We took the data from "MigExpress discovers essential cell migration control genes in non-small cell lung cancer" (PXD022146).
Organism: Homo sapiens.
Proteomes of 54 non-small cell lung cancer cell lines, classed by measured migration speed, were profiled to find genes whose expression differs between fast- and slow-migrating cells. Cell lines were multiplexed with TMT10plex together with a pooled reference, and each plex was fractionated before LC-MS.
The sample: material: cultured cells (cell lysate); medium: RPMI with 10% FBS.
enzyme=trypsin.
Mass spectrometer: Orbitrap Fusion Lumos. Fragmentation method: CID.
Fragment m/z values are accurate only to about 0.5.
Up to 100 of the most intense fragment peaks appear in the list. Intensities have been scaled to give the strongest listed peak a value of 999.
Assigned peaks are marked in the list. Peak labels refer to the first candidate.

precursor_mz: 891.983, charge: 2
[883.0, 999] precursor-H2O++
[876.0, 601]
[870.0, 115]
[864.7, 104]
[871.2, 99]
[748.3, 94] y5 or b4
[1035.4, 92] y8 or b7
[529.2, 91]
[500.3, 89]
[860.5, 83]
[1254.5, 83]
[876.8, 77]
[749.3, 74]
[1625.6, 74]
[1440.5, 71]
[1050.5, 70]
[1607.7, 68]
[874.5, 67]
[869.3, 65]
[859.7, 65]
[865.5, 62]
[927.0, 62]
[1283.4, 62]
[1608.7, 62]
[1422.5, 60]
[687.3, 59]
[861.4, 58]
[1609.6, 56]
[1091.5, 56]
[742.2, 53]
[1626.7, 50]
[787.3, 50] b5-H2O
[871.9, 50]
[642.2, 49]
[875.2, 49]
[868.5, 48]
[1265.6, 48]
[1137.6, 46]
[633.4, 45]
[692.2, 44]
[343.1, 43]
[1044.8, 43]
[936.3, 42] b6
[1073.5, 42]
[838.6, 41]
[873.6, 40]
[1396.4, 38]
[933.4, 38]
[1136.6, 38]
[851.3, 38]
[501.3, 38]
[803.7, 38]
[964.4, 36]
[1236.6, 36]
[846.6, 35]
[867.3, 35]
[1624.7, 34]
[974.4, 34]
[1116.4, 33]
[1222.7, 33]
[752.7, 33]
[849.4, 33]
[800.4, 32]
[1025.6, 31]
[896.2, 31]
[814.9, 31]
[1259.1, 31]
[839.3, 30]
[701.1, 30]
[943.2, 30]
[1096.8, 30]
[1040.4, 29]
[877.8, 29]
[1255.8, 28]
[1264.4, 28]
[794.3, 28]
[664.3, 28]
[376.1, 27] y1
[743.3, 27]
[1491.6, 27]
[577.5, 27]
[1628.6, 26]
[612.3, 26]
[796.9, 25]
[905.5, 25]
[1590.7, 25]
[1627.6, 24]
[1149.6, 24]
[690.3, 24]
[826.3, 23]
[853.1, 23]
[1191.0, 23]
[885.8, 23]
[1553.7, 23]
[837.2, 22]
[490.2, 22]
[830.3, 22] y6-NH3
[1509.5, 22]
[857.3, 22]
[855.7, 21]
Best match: [+229.1629]-ELEFGMVPSGMK[+229.1629] (confidence 0.45)